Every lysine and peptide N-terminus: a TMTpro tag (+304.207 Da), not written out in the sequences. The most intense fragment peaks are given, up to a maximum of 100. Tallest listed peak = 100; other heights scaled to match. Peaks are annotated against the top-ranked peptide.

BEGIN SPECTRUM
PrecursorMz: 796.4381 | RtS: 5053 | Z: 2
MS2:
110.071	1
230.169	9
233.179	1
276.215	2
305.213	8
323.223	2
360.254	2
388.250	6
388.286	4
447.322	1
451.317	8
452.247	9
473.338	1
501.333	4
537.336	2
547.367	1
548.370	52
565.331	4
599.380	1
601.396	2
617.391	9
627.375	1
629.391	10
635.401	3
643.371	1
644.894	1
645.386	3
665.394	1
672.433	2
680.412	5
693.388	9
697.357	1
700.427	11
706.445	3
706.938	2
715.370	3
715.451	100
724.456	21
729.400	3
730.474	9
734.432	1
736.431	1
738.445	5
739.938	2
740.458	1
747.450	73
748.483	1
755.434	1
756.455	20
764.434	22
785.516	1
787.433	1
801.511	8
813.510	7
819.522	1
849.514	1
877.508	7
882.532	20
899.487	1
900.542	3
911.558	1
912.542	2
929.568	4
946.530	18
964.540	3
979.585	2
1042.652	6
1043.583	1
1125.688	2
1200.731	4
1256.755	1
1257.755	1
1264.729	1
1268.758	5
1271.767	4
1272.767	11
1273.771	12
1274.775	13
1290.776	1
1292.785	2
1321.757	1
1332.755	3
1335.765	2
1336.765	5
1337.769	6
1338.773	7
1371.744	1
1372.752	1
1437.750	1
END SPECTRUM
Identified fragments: p-H3PO4^2 (747.450), y(2) (548.370), p-CH4SO^2 (764.434), b(6)-H3PO4 (946.530), b(4)-CH4SO (700.427), b(3)-CH4SO (629.391), b(3) (693.388), y(3)-H3PO4 (617.391), y(4)-H3PO4 (730.474), b(1) (452.247), y(5)-H3PO4 (801.511), y(1) (451.317), intact tag (305.213), b(5)-CH4SO (813.510), b(5) (877.508), y(7)-H3PO4 (1042.652), b(2) (565.331), b(2)-CH4SO (501.333), y(6)-H3PO4 (929.568), y(3) (715.370), a(2) (537.336), a(5) (849.514), a(3) (665.394), y(5) (899.487), p-H2O^2 (787.433), b(7)-H3PO4 (1043.583), y(3)-H2O (697.357)
Candidates:
1) M[Oxidation]LQAIS[Phospho]PK | 85%
2) M[Oxidation]LQALS[Phospho]PK | 10%
Leucine and isoleucine cannot be told apart here.
Mods: oxidation on M1 and phosphorylation on S6
Chemical formula: C55[13C]14H121N12[15N]4O21PS
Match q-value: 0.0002
Neutral mass: 1590.862 Da
Order not fixed by the main ion series: A4-I5

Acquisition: Sample details: fraction: 5. The proteins had been digested by trypsin. These are HCD spectra.